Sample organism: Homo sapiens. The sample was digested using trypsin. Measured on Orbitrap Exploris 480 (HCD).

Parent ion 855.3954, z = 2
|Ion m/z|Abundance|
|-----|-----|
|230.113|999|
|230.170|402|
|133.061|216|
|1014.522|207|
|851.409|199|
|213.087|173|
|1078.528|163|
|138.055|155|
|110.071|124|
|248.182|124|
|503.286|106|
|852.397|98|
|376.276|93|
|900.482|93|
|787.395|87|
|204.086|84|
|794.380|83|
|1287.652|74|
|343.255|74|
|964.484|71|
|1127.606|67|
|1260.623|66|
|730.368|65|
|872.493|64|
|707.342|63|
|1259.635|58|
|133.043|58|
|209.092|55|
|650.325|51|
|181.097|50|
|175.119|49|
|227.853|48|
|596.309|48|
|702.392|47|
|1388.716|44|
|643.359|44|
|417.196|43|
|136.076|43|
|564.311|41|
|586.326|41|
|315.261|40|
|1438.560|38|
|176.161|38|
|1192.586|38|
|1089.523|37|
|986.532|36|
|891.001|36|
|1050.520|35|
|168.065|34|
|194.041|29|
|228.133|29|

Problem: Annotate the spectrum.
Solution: y1 133.061, y2 230.113, b1 343.255, b2 503.286, b3 650.325, b4 707.342, b5 794.380, b6 851.409, b7 964.484, b8 1078.528, y2-NH3 213.087, b3-CH4SO 586.326, b6-CH4SO 787.395, b7-CH4SO 900.482, b8-CH4SO 1014.522, b9-CH4SO 1127.606, b10-CH4SO 1287.652, a1 315.261, int(LN) 228.133, imm. C(cam) 133.043, tag ion 230.170

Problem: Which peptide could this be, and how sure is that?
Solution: [+229.1629]-LC[+57.0215]M[+15.9949]GSGLNLC[+57.0215]EPN 0.99

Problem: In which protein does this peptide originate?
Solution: Serotransferrin (TF, P02787), residues 516 to 528.

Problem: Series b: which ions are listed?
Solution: b1, b2, b3, b4, b5, b6, b7 and b8.